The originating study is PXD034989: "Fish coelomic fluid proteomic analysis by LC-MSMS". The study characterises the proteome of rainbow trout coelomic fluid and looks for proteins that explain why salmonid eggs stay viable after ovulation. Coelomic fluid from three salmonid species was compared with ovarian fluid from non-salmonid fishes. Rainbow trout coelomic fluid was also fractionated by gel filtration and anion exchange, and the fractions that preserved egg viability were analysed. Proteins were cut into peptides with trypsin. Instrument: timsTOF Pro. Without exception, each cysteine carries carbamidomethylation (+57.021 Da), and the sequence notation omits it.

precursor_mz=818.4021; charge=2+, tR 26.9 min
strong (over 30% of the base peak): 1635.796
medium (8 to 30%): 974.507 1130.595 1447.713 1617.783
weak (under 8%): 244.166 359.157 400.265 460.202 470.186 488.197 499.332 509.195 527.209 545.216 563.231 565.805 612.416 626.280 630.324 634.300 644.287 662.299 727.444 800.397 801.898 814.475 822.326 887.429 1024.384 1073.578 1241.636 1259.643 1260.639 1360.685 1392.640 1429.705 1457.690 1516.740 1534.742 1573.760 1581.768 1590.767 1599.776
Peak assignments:
mz,ion
244.166,y2
359.157,b4-H2O
400.265,y3
488.197,b5-H2O
499.332,y4
545.216,b6-H2O
563.231,b6
565.805,y10++
612.416,y5
630.324,y11++
634.300,a7
644.287,b7-H2O
662.299,b7
727.444,y6
814.475,y7
822.326,b8
974.507,y8
1024.384,b10
1073.578,y9
1130.595,y10
1241.636,y11-H2O
1259.643,y11
1260.639,y11 isotope
1360.685,y12
1392.640,b13
1429.705,y13-H2O
1447.713,y13
1516.740,y14-H2O
1534.742,y14
1635.796,p
Likeliest peptide: TSSTEGVCSDLVRPK (confidence 99%)
Elemental formula: C66H114N20O26S
Theoretical neutral mass: 1634.7934 Da
Intensity explained: 87%
Bond coverage: 13 of 14
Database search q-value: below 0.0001
Neutral mass: 1634.790 Da